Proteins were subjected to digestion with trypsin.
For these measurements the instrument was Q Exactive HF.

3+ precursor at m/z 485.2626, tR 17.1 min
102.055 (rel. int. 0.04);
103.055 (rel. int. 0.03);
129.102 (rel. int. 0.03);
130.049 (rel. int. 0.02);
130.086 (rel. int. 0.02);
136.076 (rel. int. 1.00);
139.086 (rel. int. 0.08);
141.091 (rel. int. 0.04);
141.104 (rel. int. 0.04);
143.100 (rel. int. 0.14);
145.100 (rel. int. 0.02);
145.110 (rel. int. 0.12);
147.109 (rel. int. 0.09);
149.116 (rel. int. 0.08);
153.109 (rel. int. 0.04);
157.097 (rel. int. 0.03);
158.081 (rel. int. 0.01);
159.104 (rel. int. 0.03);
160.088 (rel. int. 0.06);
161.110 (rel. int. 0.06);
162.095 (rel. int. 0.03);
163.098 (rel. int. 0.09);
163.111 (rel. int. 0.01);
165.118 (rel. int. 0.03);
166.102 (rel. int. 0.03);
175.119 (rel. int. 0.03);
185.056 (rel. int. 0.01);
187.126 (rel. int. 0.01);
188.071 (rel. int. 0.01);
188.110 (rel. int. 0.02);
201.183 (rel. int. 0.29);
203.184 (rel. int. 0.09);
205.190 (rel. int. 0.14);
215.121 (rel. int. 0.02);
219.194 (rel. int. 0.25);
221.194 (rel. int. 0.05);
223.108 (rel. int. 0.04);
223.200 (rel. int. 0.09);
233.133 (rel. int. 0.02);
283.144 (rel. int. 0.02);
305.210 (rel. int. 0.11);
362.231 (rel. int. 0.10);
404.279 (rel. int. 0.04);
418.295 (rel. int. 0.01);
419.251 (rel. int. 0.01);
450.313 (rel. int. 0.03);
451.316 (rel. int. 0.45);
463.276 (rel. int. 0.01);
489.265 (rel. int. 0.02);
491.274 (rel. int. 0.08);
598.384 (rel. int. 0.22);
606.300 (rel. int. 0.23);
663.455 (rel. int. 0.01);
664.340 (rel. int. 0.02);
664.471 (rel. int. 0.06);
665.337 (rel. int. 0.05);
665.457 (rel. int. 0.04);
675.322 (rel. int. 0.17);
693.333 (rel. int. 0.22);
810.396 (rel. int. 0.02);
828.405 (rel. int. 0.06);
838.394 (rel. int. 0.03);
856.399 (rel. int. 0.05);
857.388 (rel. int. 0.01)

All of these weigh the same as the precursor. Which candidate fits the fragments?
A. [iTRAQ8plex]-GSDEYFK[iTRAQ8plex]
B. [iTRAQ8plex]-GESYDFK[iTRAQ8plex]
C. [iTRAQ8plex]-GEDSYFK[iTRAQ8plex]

Answer: C
Matching the b and y ions to the spectrum gives 5 for A, 5 for B and 7 for C.

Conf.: confident
Identified fragments: 451.316 is y(1) | 598.384 is y(2) | 362.231 is b(1) | 491.274 is b(2) | 606.300 is b(3) | 693.333 is b(4) | 856.399 is b(5) | 675.322 is b(4)-H2O | 463.276 is a(2) | 665.337 is a(4) | 828.405 is a(5) | 102.055 is E immonium | 136.076 is Y immonium | 305.210 is whole tag